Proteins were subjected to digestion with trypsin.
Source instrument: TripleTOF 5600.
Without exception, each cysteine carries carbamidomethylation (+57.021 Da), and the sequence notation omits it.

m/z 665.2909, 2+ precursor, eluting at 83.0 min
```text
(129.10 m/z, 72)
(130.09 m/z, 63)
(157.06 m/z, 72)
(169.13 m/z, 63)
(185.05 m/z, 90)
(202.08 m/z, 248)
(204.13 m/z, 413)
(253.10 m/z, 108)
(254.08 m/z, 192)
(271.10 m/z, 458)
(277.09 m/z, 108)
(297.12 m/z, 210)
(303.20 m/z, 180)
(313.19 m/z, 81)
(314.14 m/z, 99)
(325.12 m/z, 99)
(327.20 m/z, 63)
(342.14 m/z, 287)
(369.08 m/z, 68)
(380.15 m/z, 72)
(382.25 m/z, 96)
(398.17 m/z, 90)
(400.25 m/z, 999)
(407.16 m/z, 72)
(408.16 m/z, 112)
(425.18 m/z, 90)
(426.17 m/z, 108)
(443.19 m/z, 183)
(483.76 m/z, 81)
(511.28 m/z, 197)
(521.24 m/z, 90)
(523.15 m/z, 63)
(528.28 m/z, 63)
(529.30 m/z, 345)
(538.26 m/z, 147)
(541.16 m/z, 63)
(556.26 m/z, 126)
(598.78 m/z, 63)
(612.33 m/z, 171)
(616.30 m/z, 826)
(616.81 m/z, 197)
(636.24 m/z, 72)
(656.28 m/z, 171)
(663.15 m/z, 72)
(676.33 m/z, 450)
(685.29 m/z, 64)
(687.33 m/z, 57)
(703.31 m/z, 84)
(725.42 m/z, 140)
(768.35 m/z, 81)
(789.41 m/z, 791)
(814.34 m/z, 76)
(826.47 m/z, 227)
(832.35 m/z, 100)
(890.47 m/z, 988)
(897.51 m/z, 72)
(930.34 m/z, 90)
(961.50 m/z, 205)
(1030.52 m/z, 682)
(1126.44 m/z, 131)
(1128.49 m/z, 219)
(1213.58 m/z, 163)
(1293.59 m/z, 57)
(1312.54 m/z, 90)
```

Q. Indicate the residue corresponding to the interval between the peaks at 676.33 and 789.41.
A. Spacing 113.08 -> leucine or isoleucine (L/I), residue mass 113.08.

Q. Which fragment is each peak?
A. {"y2+ +GK": 204.13, "y3+ +V": 303.20, "y4+ +P": 400.25, "y5+ +E": 529.30, "y6+ +M(+15.99)": 676.33, "y7+ +L": 789.41, "y8+ +T": 890.47, "y9+ +A": 961.50, "y10+ +S(+79.97)": 1128.49, "b2+ +SN": 202.08, "b3+ +S(+79.97)": 369.08, "b5+ +AT": 541.16, "b8+ +LM(+15.99)E": 930.34, "b10+ +PV": 1126.44, "y1-H2O+": 129.10, "y1-NH3+": 130.09, "y4-H2O+": 382.25, "y5-H2O+": 511.28, "y6-CH4SO+": 612.33, "y7-CH4SO+": 725.42, "y8-CH4SO+": 826.47, "y9-CH4SO+": 897.51, "y10-H3PO4+": 1030.52, "b2-NH3+": 185.05, "b3-H3PO4+": 271.10, "b4-H3PO4+": 342.14, "b5-H3PO4+": 443.19, "b5-H2O+": 523.15, "b6-H3PO4+": 556.26, "b6-H2O+": 636.24, "b7-H3PO4+": 703.31, "b8-H3PO4+": 832.35, "precursor-H3PO4++": 616.30, "precursor-H2O++": 656.28, "internal-M(+15.99)E": 277.09}

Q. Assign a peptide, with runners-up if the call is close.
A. SNS(+79.97)ATLM(+15.99)EPVGK, 0.99

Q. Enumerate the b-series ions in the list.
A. b2, b3, b5, b8 and b10.